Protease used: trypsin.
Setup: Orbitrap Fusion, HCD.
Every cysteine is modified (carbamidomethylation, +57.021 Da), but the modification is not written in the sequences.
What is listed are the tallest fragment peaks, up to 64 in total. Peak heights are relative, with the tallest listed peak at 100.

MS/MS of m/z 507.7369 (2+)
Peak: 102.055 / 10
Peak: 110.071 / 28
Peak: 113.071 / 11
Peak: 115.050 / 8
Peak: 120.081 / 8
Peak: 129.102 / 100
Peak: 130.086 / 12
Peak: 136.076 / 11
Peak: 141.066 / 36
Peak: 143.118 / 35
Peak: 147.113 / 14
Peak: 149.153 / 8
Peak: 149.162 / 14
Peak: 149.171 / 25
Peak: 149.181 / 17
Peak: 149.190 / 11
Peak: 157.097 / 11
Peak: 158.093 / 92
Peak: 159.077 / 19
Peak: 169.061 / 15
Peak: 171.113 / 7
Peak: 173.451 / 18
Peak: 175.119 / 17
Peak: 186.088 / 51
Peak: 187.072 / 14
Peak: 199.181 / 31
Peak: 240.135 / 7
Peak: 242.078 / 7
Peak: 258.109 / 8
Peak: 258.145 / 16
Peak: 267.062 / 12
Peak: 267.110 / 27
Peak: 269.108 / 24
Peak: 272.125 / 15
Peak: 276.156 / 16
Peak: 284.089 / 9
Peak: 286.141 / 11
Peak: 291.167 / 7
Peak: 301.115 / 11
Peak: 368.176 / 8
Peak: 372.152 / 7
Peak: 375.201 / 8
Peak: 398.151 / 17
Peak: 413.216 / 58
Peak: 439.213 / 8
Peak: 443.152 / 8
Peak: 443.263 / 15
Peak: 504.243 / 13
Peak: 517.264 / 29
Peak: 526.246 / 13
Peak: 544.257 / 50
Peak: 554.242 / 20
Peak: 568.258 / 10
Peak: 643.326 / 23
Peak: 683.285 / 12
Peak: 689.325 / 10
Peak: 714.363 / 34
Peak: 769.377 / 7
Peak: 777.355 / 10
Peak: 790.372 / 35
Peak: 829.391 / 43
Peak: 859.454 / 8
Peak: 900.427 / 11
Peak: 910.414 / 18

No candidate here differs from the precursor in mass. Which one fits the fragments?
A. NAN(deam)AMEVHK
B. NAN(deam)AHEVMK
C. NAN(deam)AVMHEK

Choice C (NAN(deam)AVMHEK).

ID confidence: 0.99
Annotated peaks: y1+ = 147.113, y2+ = 276.156, y3+ = 413.216, y4+ = 544.257, y5+ = 643.326, y6+ = 714.363, y7+ = 829.391, y8+ = 900.427, b2+ = 186.088, b3+ = 301.115, b4+ = 372.152, y1-H2O+ = 129.102, y1-NH3+ = 130.086, y2-H2O+ = 258.145, y4-H2O+ = 526.246, b2-NH3+ = 169.061, b3-NH3+ = 284.089, a2+ = 158.093, internal AN(deam)A = 258.109, internal N(deam)AV = 286.141, internal VMH = 368.176, internal MHE = 398.151, internal AVMH = 439.213, immonium E = 102.055, immonium H = 110.071